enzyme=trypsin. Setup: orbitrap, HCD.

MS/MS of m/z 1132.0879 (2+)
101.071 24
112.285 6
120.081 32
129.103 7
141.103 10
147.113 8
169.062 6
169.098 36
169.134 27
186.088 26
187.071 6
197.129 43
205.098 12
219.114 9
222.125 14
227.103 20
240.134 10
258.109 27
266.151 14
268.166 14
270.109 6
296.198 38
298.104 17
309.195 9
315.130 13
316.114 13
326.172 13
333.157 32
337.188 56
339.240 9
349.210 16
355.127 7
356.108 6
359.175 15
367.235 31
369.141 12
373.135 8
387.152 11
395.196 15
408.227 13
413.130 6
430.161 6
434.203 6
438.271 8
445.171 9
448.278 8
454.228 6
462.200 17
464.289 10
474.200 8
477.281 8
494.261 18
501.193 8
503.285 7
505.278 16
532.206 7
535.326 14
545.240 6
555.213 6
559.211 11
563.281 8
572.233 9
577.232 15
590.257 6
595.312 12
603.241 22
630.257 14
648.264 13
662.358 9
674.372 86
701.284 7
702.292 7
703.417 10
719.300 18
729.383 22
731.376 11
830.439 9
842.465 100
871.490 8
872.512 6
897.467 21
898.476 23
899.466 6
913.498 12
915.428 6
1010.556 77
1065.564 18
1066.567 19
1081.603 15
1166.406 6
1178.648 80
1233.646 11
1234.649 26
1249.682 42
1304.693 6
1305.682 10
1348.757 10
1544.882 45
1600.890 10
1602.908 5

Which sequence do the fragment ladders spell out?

The precursor at m/z 1132.0879, charge 2+, has a neutral mass of 2262.161 Da.

y ions, from the C-terminus, starting at water plus a proton (19.018):
y1 147.113: +128.095 = K
y3 349.210: +202.097 = a gap consistent with A + M, or C + V, or T + T
y4 448.278: +99.068 = V
y6 674.372: +226.094 = a gap consistent with E + P
y8 842.465: +168.093 = a gap consistent with A + P
y9 913.498: +71.033 = A
y10 1010.556: +97.058 = P
y11 1081.603: +71.047 = A
y12 1178.648: +97.045 = P
y13 1249.682: +71.034 = A
y14 1348.757: +99.075 = V
y16 1544.882: +196.125 = a gap consistent with P + V
Delta (MH+ - last y): 718.29 = a gap that this step does not resolve

b ladder, starting at 1.007 for a proton, read from the N-terminus:
b2 205.098: +204.091 = a gap consistent with F + G
b3 333.157: +128.059 = Q
b4 462.200: +129.043 = E
b5 577.232: +115.032 = D
b6 648.264: +71.032 = A
b7 719.300: +71.036 = A
b9 915.428: +196.128 = a gap consistent with P + V

From these steps alone: [gap 204.091]QEDAA[gap 196.128]VAPAPA[gap 168.093][gap 226.094]V[gap 202.097]K.

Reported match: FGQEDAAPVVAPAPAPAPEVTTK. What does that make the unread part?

The gap of 204.091 is FG, calculated 204.090.
The gap of 196.128 is PV, calculated 196.121.
The gap of 168.093 is PA, calculated 168.090.
The gap of 226.094 is PE, calculated 226.095.
The gap of 202.097 is TT, calculated 202.095.
Calculated mass 2262.153 Da; observed 2262.161 Da.

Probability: 99%
Fragment assignments:
147.113	y1
349.210	y3
448.278	y4
674.372	y6
842.465	y8
913.498	y9
1010.556	y10
1081.603	y11
1178.648	y12
1249.682	y13
1348.757	y14
1544.882	y16
205.098	b2
333.157	b3
462.200	b4
577.232	b5
648.264	b6
719.300	b7
915.428	b9
129.103	y1-H2O
445.171	b4-NH3
559.211	b5-H2O
630.257	b6-H2O
701.284	b7-H2O
434.203	a4
240.134	int. AAP
258.109	int. DAA
266.151	int. PAP
268.166	int. APV
296.198	int. PVV
298.104	int. EDA-H2O
315.130	int. GQE
316.114	int. EDA
326.172	int. PEV
337.188	int. APAP
355.127	int. QED-H2O
367.235	int. APVV
373.135	int. QED
387.152	int. EDAA
395.196	int. PAPE
430.161	int. GQED
464.289	int. PVVAP
494.261	int. PAPEV
505.278	int. PAPAPA
535.326	int. PVVAPA
563.281	int. PAPAPE
595.312	int. PAPEVT
101.071	Q immonium
120.081	F immonium